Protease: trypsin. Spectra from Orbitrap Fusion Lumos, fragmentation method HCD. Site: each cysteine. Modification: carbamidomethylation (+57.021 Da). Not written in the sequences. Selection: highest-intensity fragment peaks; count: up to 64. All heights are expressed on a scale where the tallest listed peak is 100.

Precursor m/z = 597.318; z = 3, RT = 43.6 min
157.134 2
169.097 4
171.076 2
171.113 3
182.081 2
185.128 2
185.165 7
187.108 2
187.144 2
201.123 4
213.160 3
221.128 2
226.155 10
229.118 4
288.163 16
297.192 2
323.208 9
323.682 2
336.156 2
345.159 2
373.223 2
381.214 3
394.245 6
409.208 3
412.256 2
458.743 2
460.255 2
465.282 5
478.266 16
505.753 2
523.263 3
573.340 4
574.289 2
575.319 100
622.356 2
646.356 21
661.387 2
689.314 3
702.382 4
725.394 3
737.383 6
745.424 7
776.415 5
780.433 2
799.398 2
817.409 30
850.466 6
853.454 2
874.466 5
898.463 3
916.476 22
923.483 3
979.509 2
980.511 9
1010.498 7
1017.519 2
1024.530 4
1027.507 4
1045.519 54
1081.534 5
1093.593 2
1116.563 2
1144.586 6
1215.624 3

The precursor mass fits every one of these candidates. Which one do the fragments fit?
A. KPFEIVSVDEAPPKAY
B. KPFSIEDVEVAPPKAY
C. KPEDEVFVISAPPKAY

The answer is KPFSIEDVEVAPPKAY, option B. The number of matched b and y ions is 11 for A, 22 for B and 10 for C.

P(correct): 0.99
Fragment assignments: int AP = 169.10, int VA = 171.11, y1 = 182.08, int SI = 201.12, b2 = 226.16, int VE = 229.12, y5++ = 288.16, int PKA = 297.19, int PPK = 323.21, y6++ = 323.68, b3 = 373.22, y3 = 381.21, int APPK = 394.25, b7++ = 409.21, b8++ = 458.74, b4 = 460.26, y4 = 478.27, b9++ = 523.26, b5 = 573.34, int PFSIE = 574.29, y5 = 575.32, y6 = 646.36, int PFSIED = 689.31, b6 = 702.38, y7 = 745.42, b7-H2O = 799.40, b7 = 817.41, y8 = 874.47, b8-H2O = 898.46, b8 = 916.48, a9 = 1017.52, b9-H2O = 1027.51, b9 = 1045.52, b10 = 1144.59, b11 = 1215.62